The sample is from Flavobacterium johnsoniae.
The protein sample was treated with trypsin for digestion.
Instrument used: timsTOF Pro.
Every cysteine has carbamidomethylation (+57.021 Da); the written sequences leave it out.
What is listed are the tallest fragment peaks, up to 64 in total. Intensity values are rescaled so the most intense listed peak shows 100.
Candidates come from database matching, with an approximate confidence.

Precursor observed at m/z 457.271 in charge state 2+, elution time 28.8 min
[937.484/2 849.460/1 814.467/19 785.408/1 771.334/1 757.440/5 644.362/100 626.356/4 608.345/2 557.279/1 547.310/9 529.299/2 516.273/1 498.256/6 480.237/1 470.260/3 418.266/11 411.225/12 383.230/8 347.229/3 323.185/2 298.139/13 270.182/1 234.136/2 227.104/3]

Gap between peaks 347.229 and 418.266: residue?
Spacing 71.037 -> alanine (A), residue mass 71.037.

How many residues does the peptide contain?
Number of residues: 9.

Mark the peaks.
y3 347.229, y4 418.266, y5 547.310, y6 644.362, y7 757.440, y8 814.467, b3 270.182, y5-H2O 529.299, y6-H2O 626.356, internal PE 227.104, internal PEA 298.139, internal IPEA 411.225, internal PEALS 498.256

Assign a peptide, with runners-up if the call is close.
- VGIPEALSK - 99%

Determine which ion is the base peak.
The ion y6 gives the peak at m/z 644.362; it corresponds to the last 6 residues (PEALSK), charge 1+.

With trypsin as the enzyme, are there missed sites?
It has none.